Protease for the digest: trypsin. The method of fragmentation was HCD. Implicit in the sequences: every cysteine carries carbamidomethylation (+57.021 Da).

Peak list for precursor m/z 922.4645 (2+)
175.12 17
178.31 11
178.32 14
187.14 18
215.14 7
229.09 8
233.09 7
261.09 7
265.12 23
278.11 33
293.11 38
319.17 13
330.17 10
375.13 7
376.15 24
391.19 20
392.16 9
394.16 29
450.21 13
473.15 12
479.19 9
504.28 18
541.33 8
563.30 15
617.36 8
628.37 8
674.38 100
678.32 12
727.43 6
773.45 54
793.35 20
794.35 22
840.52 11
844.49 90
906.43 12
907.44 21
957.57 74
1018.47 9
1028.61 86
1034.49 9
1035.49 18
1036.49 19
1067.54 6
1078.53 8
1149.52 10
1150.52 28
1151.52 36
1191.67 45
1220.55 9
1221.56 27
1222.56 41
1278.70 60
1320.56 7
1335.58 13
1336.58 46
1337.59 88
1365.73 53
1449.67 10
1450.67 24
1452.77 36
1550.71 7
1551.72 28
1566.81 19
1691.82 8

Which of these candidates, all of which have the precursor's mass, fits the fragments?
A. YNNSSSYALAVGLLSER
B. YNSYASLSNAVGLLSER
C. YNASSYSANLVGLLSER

Candidate A: YNNSSSYALAVGLLSER. Matches among the b and y ions: 17 for A, 9 for B and 8 for C.

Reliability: 0.99
Matched peaks: y1 175.12; int. NN 229.09; b2-NH3 261.09; b2 278.11; int. LSE 330.17; b3-NH3 375.13; y3 391.19; b3 392.16; b4 479.19; y4 504.28; y5 617.36; y6 674.38; y7 773.45; y8 844.49; y9 957.57; y10 1028.61; y11 1191.67; y12 1278.70; y13 1365.73; y14 1452.77; y15 1566.81
Probably co-isolated: YETIDADQIDDIMSGR [z=2] - b2 293.11; y3 319.17; b3 394.16; y4 450.21; y5 563.30; y6 678.32; y7 793.35; y8 906.43; y9 1034.49; y10 1149.52; y11 1220.55; y12 1335.58